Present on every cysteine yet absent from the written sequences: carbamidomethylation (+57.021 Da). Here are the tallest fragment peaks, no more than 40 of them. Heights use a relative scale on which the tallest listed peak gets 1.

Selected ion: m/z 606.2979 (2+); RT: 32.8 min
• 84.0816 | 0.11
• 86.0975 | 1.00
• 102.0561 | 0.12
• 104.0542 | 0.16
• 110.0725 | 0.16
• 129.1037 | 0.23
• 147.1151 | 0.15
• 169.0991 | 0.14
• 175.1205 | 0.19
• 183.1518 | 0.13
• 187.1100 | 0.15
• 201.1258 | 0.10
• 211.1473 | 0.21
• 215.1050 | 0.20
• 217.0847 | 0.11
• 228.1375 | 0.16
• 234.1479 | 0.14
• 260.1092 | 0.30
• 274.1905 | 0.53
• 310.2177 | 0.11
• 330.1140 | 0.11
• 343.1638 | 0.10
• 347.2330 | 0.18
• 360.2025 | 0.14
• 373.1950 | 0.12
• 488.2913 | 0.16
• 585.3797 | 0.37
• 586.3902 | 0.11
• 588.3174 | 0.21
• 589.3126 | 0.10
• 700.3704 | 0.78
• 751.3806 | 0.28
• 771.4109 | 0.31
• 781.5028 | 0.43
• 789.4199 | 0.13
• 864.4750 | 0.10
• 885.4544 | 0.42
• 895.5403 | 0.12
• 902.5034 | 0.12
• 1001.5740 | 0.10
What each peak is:
mz,ion
86.0975,imm. L/I
751.3806,y6+
588.3174,y5+
175.1205,y1+
104.0542,imm. M
360.2025,y3+
102.0561,a1+
330.1140,b3-H2O+
217.0847,b2+
Best match: ESMLYLDGQR
Est. probability: 85%
Not ruled out: something unlisted, 15%
Modifications: none | Calculated monoisotopic mass: 1210.5652 Da | Mass error: +13.2 ppm | Bonds covered: 5 of 9 | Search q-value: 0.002 | Measured neutral mass: 1210.581 Da

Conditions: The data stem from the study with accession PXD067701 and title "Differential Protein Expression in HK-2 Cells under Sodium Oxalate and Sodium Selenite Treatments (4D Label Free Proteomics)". The biological material was derived from Homo sapiens. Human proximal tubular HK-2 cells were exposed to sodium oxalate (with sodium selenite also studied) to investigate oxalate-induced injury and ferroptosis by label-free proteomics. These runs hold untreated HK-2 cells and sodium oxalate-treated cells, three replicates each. Experimental condition: strain: HK-2; material: cells. The peptides come from proteins digested with trypsin. These are HCD spectra acquired on Q Exactive.